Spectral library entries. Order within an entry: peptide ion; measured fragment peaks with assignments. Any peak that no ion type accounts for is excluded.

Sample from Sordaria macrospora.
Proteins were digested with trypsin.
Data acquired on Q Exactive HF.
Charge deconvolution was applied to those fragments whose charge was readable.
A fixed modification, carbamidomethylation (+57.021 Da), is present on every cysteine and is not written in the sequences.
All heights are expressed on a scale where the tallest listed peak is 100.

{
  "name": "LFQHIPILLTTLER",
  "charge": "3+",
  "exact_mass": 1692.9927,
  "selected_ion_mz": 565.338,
  "peak_list": [[619.342, 100, "y5"], [639.363, 65, "b5"], [732.427, 51, "y6"], [849.500, 39, "b7"], [518.294, 37, "y4"], [526.278, 29, "b4"], [736.416, 28, "b6"], [120.081, 25, "Imm-F"], [845.513, 24, "y7"], [175.120, 21, "y1"], [417.247, 16, "y3"], [962.589, 16, "b8"], [611.369, 13, "a5"], [821.505, 12, "a7"], [498.283, 11, "a4"], [1055.648, 8, "y9"], [379.209, 7, "internal QHI"], [233.166, 7, "a2"], [827.504, 7, "y7-H2O"], [304.161, 7, "y2"], [215.140, 7, "internal LT"], [183.150, 7, "internal IP-CO"], [199.181, 6, "internal IL-CO"], [714.421, 6, "y6-H2O"], [715.406, 6, "y6-NH3"], [211.145, 6, "internal IP"], [413.193, 5, "internal FQH"], [251.150, 5, "internal HI"], [708.421, 5, "y12-H2O²⁺"], [187.144, 5, "internal LT-CO"], [261.161, 5, "b2"], [223.156, 4, "internal HI-CO"], [227.177, 4, "internal IL"], [1037.634, 4, "y9-H2O"], [287.136, 4, "y2-NH3"], [266.125, 3, "internal QH"], [243.135, 3, "internal LE"]]
}
Match confidence: 0.99